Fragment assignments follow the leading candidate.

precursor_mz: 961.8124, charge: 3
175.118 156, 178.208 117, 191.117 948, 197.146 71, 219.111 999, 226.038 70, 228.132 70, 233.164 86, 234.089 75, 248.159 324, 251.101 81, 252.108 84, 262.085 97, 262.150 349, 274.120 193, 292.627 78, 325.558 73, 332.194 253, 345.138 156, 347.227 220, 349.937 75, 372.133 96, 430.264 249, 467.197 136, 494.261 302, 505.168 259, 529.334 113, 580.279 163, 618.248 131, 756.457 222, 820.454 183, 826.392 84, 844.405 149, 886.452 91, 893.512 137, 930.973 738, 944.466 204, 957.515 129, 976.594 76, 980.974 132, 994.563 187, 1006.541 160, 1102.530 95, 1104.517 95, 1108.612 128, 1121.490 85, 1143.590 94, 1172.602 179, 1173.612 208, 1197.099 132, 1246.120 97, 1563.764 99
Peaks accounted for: a2 (191.117), b2 (219.111), y2 (248.159), b3 (332.194), internal-TQD (345.138), y3 (347.227), y4-CH4SO (430.264), internal-NTHN (467.197), y4 (494.261), internal-C[Carbamidomethyl]TQD (505.168), y5-CH4SO (529.334), y7-CH4SO (756.457), y7 (820.454), y8-CH4SO (893.512), y8 (957.515), y9-CH4SO (994.563), y10 (1172.602), y10 isotope (1173.612), y13 (1563.764)
Interpretation: AFIC[Carbamidomethyl]TQDLKDKDYINTHNLVM[Oxidation]VTK
Chance of being right: 90%
PTMs: carbamidomethylation on C4 and oxidation on M21; Mass error: -5.3 ppm; Share of listed intensity explained: 55%; Bond coverage: 9 of 23; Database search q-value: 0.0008; From protein: DNA gyrase subunit A (gyrA, A5FGR8); Protein positions: 596-619; Species: Flavobacterium johnsoniae; Residues the ladder does not order: A1-F2, C4-K11, D12-I14, N15-T16, N18-V20, T23-K24

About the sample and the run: The material is from Flavobacterium johnsoniae UW101. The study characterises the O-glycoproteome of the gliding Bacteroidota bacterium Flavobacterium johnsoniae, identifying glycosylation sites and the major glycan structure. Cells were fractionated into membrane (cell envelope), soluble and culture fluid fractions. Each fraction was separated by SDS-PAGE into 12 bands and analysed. Recorded for this sample: strain: UW101; material: soluble fraction; extract: SDS-PAGE gel bands, trypsin digest. Peptides were generated by digestion with trypsin. MS used: Orbitrap Fusion Lumos.